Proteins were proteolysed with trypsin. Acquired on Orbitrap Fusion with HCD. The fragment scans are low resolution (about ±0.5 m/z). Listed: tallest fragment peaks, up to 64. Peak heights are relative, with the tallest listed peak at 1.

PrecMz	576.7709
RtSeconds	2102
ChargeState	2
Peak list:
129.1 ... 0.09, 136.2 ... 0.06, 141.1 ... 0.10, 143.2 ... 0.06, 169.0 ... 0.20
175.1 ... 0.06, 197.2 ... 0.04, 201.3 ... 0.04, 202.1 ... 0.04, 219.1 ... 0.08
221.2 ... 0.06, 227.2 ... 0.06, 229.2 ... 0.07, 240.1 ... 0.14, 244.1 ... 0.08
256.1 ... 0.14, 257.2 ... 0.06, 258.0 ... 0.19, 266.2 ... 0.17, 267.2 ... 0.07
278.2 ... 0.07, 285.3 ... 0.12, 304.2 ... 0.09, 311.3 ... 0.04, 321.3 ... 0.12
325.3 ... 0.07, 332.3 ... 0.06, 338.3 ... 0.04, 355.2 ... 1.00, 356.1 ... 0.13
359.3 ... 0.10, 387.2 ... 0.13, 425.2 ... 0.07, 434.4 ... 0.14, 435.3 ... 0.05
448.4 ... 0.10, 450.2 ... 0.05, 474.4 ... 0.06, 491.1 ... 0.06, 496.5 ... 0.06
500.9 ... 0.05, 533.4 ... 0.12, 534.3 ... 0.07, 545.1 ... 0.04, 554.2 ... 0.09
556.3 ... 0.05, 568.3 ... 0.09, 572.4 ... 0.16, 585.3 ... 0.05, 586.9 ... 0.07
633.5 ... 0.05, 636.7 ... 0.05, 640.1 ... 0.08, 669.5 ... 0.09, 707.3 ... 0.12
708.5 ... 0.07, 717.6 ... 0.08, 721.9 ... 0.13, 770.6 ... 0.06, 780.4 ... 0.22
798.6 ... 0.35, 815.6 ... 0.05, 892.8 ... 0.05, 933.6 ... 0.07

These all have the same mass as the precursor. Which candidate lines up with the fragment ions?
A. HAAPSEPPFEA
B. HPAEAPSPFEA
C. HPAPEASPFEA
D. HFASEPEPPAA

HFASEPEPPAA, candidate D. The counts of b and y ions that match are 1 for A, 2 for B, 2 for C and 8 for D.

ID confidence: secure, 99%
Fragment ions:
258.0 → y(3)
355.2 → y(4)
285.3 → b(2)
572.4 → b(5)
669.5 → b(6)
798.6 → b(7)
448.4 → b(8)++
143.2 → y(2)-H2O
338.3 → b(3)-H2O
425.2 → b(4)-H2O
554.2 → b(5)-H2O
780.4 → b(7)-H2O